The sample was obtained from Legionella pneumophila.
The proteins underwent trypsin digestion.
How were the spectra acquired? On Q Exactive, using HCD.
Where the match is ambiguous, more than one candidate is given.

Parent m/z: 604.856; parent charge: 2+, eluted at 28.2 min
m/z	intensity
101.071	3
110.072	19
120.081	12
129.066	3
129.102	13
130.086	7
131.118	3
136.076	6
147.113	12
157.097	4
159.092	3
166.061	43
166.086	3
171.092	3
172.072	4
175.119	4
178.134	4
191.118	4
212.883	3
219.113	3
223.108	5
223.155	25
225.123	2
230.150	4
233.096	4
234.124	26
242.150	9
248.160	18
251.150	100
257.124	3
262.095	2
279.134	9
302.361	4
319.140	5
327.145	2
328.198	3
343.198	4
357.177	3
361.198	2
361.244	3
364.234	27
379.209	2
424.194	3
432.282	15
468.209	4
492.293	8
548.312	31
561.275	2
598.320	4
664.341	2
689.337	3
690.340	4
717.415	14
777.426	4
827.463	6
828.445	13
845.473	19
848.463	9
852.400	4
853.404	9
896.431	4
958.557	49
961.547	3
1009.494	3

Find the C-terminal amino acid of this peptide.
Lysine (K).

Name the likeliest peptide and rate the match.
IHIQLGDALTK - 99%

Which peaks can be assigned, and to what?
101.071  Imm-Q
110.072  Imm-H
129.102  y1-H2O
130.086  y1-NH3
147.113  y1
223.155  a2
230.150  y2-H2O
242.150  internal-IQ
248.160  y2
251.150  b2
357.177  internal-LGDA
361.244  y3
364.234  b3
379.209  internal-HIQ
432.282  y4
492.293  b4
548.312  y10²⁺
717.415  y7
777.426  b7
827.463  y8-H2O
828.445  y8-NH3
845.473  y8
848.463  b8
958.557  y9
961.547  b9

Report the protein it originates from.
Cell division protein FtsZ (ftsZ, A0A2S6EV62), residues 59 to 69.

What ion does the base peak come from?
m/z 251.150 = b2; the first 2 residues (IH), charge 1+.